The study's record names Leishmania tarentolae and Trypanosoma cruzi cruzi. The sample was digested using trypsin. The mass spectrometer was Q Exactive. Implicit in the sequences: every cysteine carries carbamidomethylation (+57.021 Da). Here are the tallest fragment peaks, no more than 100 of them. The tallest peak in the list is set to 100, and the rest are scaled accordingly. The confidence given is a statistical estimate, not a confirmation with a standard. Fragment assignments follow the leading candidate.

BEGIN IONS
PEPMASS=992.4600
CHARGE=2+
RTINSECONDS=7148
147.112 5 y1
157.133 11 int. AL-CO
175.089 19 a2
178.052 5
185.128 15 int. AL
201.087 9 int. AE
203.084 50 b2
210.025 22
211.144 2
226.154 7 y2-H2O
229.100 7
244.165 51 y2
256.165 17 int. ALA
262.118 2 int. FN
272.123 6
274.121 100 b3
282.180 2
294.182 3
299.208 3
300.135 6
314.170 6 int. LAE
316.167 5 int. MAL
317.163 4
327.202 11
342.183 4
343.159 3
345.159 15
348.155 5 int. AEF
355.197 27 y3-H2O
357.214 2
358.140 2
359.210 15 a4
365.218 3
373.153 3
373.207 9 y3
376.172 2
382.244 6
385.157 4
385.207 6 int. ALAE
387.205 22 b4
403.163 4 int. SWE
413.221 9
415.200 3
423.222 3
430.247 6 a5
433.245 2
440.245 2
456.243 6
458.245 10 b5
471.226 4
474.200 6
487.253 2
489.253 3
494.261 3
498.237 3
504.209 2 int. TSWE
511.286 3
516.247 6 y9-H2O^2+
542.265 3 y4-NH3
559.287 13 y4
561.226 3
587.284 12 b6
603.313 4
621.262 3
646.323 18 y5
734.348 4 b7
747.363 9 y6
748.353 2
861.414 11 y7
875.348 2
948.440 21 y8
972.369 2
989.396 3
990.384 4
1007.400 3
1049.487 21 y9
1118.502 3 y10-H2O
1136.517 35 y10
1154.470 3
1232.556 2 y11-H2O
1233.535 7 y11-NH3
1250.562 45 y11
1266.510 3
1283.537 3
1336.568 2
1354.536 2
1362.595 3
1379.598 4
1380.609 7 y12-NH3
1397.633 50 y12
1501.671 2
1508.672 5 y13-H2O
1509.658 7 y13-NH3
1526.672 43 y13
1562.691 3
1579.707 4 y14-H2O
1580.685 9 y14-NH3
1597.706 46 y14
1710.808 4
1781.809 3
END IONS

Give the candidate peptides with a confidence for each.
AMALAEFNSTSNTSWEPK (confidence 99%)

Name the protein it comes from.
Uncharacterized protein (ECC02_000766, A0A7J6YI75, Trypanosoma cruzi), residues 195 to 212 (shared; other genes: 2).

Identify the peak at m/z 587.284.
At m/z 587.284: b6, corresponding to the first 6 residues (AMALAE), charge 1+.